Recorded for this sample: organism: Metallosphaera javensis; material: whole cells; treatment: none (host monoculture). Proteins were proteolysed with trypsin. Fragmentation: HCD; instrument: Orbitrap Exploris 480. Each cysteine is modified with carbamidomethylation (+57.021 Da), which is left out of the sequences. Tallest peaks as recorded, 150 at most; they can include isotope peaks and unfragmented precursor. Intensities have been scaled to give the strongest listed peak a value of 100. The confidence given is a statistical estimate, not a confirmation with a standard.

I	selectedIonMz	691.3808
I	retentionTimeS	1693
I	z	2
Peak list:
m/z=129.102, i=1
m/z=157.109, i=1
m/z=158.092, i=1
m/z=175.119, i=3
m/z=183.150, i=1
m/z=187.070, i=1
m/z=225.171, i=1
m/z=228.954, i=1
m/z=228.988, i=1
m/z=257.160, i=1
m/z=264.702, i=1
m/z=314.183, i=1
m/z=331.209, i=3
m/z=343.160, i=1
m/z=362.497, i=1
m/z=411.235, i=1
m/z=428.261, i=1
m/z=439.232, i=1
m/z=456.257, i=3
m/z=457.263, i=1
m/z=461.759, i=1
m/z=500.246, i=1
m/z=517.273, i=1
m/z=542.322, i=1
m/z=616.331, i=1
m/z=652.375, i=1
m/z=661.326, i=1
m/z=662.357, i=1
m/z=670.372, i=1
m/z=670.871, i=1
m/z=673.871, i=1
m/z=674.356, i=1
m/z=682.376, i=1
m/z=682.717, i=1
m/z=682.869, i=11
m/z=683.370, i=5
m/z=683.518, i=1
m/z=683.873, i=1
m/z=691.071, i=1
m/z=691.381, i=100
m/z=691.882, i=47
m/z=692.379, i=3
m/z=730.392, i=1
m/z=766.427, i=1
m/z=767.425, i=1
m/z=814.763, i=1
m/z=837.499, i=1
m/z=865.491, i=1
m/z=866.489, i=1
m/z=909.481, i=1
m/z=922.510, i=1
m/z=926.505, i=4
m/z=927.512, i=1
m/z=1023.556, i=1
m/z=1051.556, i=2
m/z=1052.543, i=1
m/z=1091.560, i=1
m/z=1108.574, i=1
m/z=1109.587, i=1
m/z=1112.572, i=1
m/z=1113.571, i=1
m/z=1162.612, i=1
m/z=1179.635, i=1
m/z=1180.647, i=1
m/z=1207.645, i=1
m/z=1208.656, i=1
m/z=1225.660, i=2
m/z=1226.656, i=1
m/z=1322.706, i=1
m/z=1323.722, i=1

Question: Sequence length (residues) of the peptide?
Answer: Peptide length = 13 residues.

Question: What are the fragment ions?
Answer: 175.119 = y1 +R, 331.209 = y3 +GV, 517.273 = y5 +GE, 730.392 = y7 +NV, 926.505 = y9 +PV, 1112.572 = y11 +GE, 1225.660 = y12 +L, 456.257 = b4, 652.375 = b6 +PV, 766.427 = b7 +N, 865.491 = b8 +V, 922.510 = b9 +G, 461.759 = b9++, 1051.556 = b10 +E, 1108.574 = b11 +G, 1207.645 = b12 +V, 157.109 = y1-H2O, 158.092 = y1-NH3, 257.160 = y2-NH3, 314.183 = y3-NH3, 500.246 = y5-NH3, 909.481 = y9-NH3, 439.232 = b4-NH3, 428.261 = a4, 837.499 = a8, 1023.556 = a10, 682.376 = precursor-H2O++, 682.869 = precursor-NH3++, 691.381 = precursor++, 187.070 = GE internal, 343.160 = VGEG internal, 457.263 = b4 isotope, 683.370 = precursor-NH3++ isotope, 683.873 = precursor-NH3++ 2nd isotope, 691.882 = precursor++ isotope, 692.379 = precursor++ 2nd isotope, 767.425 = b7 isotope, 866.489 = b8 isotope, 927.512 = y9 isotope, 1109.587 = b11 isotope, 1113.571 = y11 isotope, 1208.656 = b12 isotope, 1226.656 = y12 isotope

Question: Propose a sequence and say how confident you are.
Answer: RLGEPVNVGEGVR (confident, 99%)

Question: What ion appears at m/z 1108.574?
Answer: mz=1108.574; ion=b11; description=the first 11 residues (RLGEPVNVGEG), charge 1+

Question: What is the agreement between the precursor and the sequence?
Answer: Taking 691.3810 as the calculated m/z, the error equals -0.2 ppm.